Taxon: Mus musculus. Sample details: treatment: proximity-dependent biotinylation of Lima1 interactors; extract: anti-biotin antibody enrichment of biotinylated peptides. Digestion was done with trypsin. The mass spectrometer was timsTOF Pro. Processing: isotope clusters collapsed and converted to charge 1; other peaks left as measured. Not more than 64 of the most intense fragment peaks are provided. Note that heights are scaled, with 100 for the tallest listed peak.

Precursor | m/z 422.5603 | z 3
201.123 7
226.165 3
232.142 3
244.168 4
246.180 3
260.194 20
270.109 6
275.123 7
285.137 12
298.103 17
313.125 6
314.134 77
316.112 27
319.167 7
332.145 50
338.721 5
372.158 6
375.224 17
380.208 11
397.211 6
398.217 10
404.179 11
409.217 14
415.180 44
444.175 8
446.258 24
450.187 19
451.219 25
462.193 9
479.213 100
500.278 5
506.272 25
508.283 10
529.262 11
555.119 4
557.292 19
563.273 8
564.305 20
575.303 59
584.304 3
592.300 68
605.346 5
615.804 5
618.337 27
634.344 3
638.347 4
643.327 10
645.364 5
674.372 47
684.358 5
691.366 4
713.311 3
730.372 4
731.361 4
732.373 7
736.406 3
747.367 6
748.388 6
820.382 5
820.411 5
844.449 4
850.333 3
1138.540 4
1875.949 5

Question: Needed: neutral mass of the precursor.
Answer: 1264.659 Da, found by subtracting 1.00728 from the m/z and multiplying the difference by 3.

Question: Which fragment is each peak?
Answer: 260.194 is y(2) +IK, 375.224 is y(3) +D, 446.258 is y(4) +A, 575.303 is y(5) +E, 674.372 is y(6) +V, 332.145 is b(3) +GHH, 479.213 is b(4) +F, 592.300 is b(5) +I, 691.366 is b(6) +V, 820.411 is b(7) +E, 557.292 is y(5)-H2O, 314.134 is b(3)-H2O, 451.219 is a(4), 564.305 is a(5), 275.123 is internal HH, 285.137 is internal HF, 298.103 is internal EAD-H2O, 316.112 is internal EAD, 398.217 is internal HFI, 415.180 is internal VEAD

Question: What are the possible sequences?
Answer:
1) GHHFIVEADIK (prob. 99%)

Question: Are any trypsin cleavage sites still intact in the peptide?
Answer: None were missed.

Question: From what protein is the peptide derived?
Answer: SKA complex subunit 1 (Ska1, Q9CPV1), residues 206 to 216.